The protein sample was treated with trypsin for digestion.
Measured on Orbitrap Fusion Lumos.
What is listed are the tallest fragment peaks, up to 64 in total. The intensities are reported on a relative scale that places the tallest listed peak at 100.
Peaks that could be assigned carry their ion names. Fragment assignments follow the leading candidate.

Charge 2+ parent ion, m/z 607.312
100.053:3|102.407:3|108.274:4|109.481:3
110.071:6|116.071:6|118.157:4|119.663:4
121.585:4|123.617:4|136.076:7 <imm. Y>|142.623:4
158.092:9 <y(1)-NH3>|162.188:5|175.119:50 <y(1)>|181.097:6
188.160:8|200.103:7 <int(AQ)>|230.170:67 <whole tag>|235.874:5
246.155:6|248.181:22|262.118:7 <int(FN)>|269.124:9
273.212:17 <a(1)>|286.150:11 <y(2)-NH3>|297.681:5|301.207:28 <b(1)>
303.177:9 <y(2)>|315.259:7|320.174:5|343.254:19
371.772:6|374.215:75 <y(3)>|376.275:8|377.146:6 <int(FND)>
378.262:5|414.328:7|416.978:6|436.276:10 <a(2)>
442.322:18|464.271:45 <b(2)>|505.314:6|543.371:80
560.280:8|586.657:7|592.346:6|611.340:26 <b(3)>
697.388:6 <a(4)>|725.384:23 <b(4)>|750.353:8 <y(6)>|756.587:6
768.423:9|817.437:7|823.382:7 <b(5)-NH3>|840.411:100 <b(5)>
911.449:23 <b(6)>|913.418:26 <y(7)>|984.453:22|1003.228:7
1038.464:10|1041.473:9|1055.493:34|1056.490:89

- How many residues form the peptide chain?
  8 amino acid residues.

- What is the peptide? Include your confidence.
  - (tmt)-AYFNDAQR - 0.99

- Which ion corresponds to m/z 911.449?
  The m/z 911.449 peak is b(6), meaning the first 6 residues (AYFNDA), charge 1+.

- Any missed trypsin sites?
  The peptide contains none.

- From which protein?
  Endoplasmic reticulum chaperone BIP (HSPA5, A0A8C0MIT4), residues 174 to 181.